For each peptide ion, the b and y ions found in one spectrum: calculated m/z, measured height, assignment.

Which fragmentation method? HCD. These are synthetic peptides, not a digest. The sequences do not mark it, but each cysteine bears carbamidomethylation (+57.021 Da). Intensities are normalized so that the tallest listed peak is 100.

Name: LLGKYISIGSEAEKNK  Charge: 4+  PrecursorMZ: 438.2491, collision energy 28
147.113 17 y1
195.129 1 y3++
227.175 28 b2
261.156 16 y2
295.169 14 y5++
325.842 2 y9+++
344.723 1 b6++
359.690 8 y6++
388.239 2 b7++
389.251 15 y3
403.206 23 y7++
412.292 4 b4
431.717 100 y8++
488.259 31 y9++
489.600 12 y13+++
508.607 83 y14+++
518.293 15 y4
531.775 59 y10++
546.302 73 y15+++
575.355 13 b5
588.317 25 y11++
589.330 33 y5
669.849 47 y12++
688.439 3 b6
718.373 10 y6
733.896 3 y13++
762.407 10 y14++
775.471 9 b7
805.405 10 y7
862.427 40 y8
975.511 4 y9
1062.543 11 y10

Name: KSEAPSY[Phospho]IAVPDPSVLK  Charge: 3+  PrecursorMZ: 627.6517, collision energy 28
147.113 3 y1
260.197 1 y2
359.265 1 y3
378.219 45 y7++
416.214 4 b4
422.168 9 b7++
427.753 4 y8++
478.710 6 b8++
513.267 1 b5
514.228 11 b9++
543.350 58 y5
658.377 6 y6
755.430 100 y7
843.328 35 b7
854.498 9 y8
925.535 5 y9
956.412 27 b8
1027.450 61 b9
1126.518 20 b10

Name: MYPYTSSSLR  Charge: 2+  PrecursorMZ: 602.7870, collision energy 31
175.119 6 y1
295.111 12 b2
375.235 2 y3
392.164 1 b3
455.735 66 y8++
462.267 6 y4
537.267 5 y9++
549.299 18 y5
650.347 63 y6
813.410 35 y7
910.463 100 y8
1073.526 3 y9

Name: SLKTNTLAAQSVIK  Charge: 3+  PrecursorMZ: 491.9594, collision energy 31
147.113 14 y1
201.123 10 b2
260.197 10 y2
323.182 9 b6++
329.218 2 b3
358.719 3 y7++
359.265 4 y3
379.724 3 b7++
415.243 2 b8++
430.266 3 b4
446.297 13 y4
544.309 9 b5
574.356 15 y5
637.377 6 y12++
645.357 75 b6
716.430 100 y7
758.441 6 b7
829.514 7 y8

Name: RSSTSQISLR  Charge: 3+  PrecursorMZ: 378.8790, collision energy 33
175.119 59 y1
244.140 10 b2
288.203 18 y2
331.172 14 b3
375.235 100 y3
432.220 30 b4
488.319 65 y4
519.252 24 b5
616.378 13 y5
647.311 31 b6
703.410 4 y6